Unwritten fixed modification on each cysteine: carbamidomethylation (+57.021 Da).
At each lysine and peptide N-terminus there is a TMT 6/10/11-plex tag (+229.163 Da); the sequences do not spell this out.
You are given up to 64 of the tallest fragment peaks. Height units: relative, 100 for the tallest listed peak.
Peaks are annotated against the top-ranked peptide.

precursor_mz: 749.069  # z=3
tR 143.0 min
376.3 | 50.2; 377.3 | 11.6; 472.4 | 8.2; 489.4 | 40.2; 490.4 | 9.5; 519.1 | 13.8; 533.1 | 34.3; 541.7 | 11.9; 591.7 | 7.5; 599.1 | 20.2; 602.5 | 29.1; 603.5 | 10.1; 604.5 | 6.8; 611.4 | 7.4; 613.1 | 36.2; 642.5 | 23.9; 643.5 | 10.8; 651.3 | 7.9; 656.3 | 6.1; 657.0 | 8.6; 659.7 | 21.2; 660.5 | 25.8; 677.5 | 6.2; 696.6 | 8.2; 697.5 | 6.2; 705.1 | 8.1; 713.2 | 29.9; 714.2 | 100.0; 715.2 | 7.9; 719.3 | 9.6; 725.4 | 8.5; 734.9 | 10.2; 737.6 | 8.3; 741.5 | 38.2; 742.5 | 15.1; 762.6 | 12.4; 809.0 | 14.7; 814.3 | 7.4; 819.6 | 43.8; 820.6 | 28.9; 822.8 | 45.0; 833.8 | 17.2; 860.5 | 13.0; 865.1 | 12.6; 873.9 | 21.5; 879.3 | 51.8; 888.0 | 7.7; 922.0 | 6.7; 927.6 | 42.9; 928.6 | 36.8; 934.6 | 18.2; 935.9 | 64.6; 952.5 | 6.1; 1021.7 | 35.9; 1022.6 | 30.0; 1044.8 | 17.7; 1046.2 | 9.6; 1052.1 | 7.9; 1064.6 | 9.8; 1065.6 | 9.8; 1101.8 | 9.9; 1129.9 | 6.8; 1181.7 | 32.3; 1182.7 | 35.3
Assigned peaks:
y1 +K	376.3
y2 +I	489.4
y3 +L	602.5
y4 +C	762.6
y5 +G	819.6
y6 +D	934.6
y7 +S	1021.7
y8 +C	1181.7
y9^2 +H	659.7
b2 +IE	472.4
b4 +GI	642.5
b5 +V	741.5
b6 +W	927.6
b7 +H	1064.6
b7^2	533.1
b8^2 +C	613.1
b9^2 +S	656.3
b10^2 +D	714.2
b12^2 +GC	822.8
b13^2 +L	879.3
b14^2 +I	935.9
b10-H2O^2	705.1
y1+i	377.3
y2+i	490.4
y3+i	603.5
b4+i	643.5
y5+i	820.6
Best candidate: IEGIVWHCSDGCLIK (99%)
Modified residues: only the fixed ones; Bonds covered: 12 of 14; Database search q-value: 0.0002; Source protein: RNA ligase 1 (RLIG1, Q8N999); Protein positions: 249-263; Organism: Homo sapiens; Stretches of unproven order: I1-E2, G3-I4

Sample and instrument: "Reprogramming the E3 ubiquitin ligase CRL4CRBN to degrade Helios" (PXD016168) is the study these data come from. The sample was sourced from Homo sapiens. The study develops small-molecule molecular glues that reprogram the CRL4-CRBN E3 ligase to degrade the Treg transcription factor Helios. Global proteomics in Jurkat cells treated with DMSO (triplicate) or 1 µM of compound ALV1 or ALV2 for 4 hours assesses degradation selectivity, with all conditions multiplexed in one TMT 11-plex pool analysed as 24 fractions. The sample: run type: fraction series; strain: Jurkat; material: cells; health: T-cell acute lymphoblastic leukemia cell line; time: 4 hours; tmt channels: vehicle (DMSO) x3, ALV1 1 µM, ALV2 1 µM; fraction: 23. Proteins were subjected to digestion with trypsin. Acquired on Orbitrap Fusion Lumos with CID. Fragment tolerance: 0.5 m/z.